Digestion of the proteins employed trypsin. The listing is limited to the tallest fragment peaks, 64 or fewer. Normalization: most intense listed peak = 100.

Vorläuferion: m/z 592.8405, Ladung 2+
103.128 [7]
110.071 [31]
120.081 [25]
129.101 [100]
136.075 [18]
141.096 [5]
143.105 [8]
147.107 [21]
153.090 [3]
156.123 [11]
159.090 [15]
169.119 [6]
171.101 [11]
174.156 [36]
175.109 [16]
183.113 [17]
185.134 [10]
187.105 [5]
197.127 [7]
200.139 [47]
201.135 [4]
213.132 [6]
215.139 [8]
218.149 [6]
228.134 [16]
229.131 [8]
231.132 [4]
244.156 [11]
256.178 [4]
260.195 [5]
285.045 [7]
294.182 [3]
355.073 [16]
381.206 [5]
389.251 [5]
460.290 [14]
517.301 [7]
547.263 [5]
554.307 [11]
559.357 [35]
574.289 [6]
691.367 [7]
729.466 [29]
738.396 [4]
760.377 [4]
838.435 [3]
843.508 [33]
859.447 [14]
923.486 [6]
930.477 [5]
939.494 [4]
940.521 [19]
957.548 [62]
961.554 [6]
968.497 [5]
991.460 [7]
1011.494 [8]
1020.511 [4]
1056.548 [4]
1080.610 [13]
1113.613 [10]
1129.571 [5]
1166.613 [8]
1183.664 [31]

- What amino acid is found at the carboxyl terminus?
  That is arginine (R).

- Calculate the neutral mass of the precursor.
  The expression (m/z − 1.00728) × 2 evaluates to 1183.666 Da.

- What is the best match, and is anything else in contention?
  1) NLNNGIVATIR 99%

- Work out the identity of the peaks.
    389.251 y3
  460.290 y4
  559.357 y5
  729.466 y7
  843.508 y8
  957.548 y9
  228.134 b2
  940.521 y9-NH3
  200.139 a2